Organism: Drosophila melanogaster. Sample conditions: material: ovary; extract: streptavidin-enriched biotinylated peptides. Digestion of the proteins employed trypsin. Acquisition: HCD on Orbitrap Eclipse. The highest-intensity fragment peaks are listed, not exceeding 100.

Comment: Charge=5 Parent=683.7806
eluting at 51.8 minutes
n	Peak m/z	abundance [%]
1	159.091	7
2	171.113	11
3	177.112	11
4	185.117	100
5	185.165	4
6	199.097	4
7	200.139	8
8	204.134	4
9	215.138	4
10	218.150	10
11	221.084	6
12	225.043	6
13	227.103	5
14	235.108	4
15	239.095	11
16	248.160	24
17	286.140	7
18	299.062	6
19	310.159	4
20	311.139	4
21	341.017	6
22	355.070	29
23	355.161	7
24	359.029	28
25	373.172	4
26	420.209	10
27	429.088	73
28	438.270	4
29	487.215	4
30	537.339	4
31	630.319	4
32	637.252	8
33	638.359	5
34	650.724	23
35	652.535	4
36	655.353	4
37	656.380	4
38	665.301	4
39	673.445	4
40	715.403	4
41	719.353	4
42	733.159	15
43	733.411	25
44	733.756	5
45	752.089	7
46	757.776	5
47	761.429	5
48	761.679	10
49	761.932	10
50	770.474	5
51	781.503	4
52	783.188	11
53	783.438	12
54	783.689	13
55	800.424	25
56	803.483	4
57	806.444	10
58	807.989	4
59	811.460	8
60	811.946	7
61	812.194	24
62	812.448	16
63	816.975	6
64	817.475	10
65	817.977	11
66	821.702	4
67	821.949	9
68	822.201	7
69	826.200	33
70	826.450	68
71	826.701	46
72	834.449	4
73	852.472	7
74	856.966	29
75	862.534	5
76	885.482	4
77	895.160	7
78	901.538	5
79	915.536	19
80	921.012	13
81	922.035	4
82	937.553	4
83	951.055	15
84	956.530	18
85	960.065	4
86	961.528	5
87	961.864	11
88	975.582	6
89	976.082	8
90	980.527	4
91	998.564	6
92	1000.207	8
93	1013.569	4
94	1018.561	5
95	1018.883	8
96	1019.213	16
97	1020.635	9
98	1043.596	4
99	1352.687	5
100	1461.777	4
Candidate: LGDSIATRLAYGTALAKIGQNNLRVVALDGDTK
Conf.: very likely
Modified residues: none
Formula: C148H252N44O48
Precursor error: +1.0 ppm
Intensity explained: 15%
Bond coverage: 12 of 32
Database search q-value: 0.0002
Source protein: transketolase (Tkt, Q9VHN7)
Ions assigned:
* 248.160 = y2 +TK
* 420.209 = y4 +GD
* 719.353 = y7 +ALD
* 800.424 = y15²⁺
* 856.966 = y16²⁺ +I
* 921.012 = y17²⁺ +K
* 956.530 = y18²⁺ +A
* 752.089 = y22³⁺
* 806.444 = y23³⁺ +Y
* 171.113 = b2 +LG
* 286.140 = b3 +D
* 373.172 = b4 +S
* 998.564 = b10
* 355.161 = b4-H2O